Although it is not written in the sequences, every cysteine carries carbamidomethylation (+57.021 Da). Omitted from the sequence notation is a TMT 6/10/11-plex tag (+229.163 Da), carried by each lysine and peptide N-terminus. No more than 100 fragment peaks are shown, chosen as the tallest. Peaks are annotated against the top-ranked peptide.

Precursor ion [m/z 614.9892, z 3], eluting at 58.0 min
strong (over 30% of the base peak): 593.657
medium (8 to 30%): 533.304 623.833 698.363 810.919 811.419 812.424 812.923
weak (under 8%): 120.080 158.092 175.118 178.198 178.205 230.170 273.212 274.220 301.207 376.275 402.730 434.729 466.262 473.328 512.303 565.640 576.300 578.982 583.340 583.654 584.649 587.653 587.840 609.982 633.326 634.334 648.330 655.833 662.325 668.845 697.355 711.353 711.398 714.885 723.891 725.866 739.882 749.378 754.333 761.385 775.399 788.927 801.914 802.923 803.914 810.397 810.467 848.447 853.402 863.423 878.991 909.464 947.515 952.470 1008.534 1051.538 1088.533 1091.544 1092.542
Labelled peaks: -
Putative peptide: none found
Observed mass: 1841.946 Da

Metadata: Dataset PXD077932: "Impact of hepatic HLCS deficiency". Organism(s): Mus musculus. Recorded for this sample: run type: fraction series; material: liver; genotype: Hlcs floxed; time: 24 h fasted; tmt mix: eGFP-injected control and iCre-injected Hlcs liver knockout; fraction: 15. Proteolysis was carried out with trypsin. The peptide ions were fragmented by HCD; the mass spectrometer was Orbitrap Fusion Lumos.